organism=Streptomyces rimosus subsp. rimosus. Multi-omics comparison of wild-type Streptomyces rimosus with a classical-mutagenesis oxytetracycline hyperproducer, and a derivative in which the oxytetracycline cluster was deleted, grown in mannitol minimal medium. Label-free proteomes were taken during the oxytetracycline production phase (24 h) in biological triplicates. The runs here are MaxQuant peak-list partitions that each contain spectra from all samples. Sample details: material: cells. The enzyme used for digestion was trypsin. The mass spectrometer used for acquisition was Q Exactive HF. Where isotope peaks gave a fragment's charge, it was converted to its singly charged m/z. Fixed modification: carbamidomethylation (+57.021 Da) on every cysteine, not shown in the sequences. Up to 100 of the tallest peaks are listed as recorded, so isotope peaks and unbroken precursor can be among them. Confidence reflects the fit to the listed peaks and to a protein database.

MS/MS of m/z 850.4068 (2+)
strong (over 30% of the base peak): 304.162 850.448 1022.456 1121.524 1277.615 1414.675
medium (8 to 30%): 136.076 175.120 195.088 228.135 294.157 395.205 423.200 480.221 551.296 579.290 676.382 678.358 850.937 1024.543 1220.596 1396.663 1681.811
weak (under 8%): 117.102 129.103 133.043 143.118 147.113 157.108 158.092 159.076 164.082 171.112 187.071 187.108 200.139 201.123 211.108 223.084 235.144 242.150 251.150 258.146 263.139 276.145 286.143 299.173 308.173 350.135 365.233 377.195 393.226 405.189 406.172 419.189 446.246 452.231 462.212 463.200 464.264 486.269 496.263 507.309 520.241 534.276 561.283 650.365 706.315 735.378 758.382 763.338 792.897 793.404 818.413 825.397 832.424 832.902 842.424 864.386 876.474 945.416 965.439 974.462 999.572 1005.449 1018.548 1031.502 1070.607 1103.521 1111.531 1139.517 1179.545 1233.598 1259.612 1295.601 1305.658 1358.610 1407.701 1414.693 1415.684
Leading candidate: N[Deamidated]GIHGVVGTTGWTDER
How sure: 99%
Modifications: deamidation on N1; Chemical formula: C72H110N22O26; Matched intensity: 62%; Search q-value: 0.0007; Precursor neutral mass: 1698.799 Da; Residues whose order the peaks leave open: G2-I3
Peak assignments:
175.120  y1 +R
304.162  y2 +E
419.189  y3 +D
520.241  y4 +T
706.315  y5 +W
763.338  y6 +G
864.386  y7 +T
965.439  y8 +T
1022.456  y9 +G
1121.524  y10 +V
1220.596  y11 +V
1277.615  y12 +G
1414.675  y13 +H
792.897  y15^2+ +GI
286.143  b3 +N[Deamidated]GI
423.200  b4 +H
480.221  b5 +G
579.290  b6 +V
678.358  b7 +V
735.378  b8 +G
1396.663  b14
157.108  y1-H2O
158.092  y1-NH3
1103.521  y10-H2O
1259.612  y12-H2O
405.189  b4-H2O
406.172  b4-NH3
462.212  b5-H2O
463.200  b5-NH3
561.283  b6-H2O
818.413  b9-H2O
258.146  a3
395.205  a4
551.296  a6
650.365  a7
143.118  int. GI-CO
159.076  int. GT
171.112  int. GI
195.088  int. HG
251.150  int. IH
294.157  int. HGV
308.173  int. GIH
393.226  int. HGVV
793.404  y15^2+ 13C
1415.684  y13 13C